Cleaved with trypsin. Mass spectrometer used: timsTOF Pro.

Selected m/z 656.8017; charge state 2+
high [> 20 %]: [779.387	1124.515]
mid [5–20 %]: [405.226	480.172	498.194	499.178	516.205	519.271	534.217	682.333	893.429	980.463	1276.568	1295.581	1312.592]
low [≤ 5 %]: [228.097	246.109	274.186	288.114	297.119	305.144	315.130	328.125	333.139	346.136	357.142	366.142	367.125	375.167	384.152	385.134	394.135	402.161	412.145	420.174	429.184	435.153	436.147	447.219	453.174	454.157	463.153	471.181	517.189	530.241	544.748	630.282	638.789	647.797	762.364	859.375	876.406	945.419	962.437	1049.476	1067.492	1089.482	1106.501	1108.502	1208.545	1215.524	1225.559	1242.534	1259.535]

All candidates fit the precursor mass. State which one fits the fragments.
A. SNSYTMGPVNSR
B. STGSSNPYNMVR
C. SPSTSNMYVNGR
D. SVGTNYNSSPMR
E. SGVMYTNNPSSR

Result: B, STGSSNPYNMVR.

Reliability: 99%
Peak assignments: 779.387 [y6] | 1124.515 [y10] | 893.429 [y7] | 980.463 [y8] | 519.271 [y4] | 682.333 [y5] | 405.226 [y3] | 516.205 [b6-H2O] | 1312.592 [parent] | 534.217 [b6] | 762.364 [y6-NH3] | 1067.492 [y9] | 517.189 [b6-NH3] | 228.097 [b3-H2O] | 647.797 [parent-H2O++] | 1225.559 [y11] | 402.161 [b5-H2O] | 333.139 [b4] | 274.186 [y2] | 1208.545 [y11-NH3] | 315.130 [b4-H2O] | 876.406 [y7-NH3] | 375.167 [NPY internal] | 420.174 [b5] | 1106.501 [y10-H2O] | 346.136 [GSSN internal] | 447.219 [y7++] | 1049.476 [y9-H2O] | 305.144 [a4] | 246.109 [b3]